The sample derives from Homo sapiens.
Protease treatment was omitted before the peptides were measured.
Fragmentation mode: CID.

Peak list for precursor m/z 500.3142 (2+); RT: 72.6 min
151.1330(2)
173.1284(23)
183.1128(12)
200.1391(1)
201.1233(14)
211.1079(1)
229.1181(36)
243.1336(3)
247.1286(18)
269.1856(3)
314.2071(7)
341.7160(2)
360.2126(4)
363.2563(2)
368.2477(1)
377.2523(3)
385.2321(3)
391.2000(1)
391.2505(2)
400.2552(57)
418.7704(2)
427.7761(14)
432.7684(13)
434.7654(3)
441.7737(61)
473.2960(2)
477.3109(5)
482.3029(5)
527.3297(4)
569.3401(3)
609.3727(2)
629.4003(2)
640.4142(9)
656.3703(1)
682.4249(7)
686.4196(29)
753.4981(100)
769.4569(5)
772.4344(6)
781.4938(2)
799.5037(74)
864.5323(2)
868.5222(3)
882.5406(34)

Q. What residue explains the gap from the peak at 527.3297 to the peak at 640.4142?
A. Measured gap 113.0845 versus residue mass 113.0841: a match to leucine or isoleucine (L/I).

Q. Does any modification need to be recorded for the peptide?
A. No modifications to list.

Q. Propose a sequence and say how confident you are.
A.
#1 SIIGRLLEV (0.99)

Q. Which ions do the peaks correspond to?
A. a2 = 173.13, b2-H2O = 183.11, b2 = 201.12, y2-H2O = 229.12, internal-LE = 243.13, y2 = 247.13, b3 = 314.21, y3 = 360.21, b7-H2O²⁺ = 368.25, b7²⁺ = 377.25, y7-H2O²⁺ = 391.25, y7²⁺ = 400.26, b8-H2O²⁺ = 432.77, b8²⁺ = 441.77, y4 = 473.30, b5 = 527.33, y5 = 629.40, b6 = 640.41, y6 = 686.42, b7 = 753.50, y7-H2O = 781.49, y7 = 799.50, b8-H2O = 864.53, b8 = 882.54

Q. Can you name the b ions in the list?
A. b2, b3, b5, b6, b7 and b8.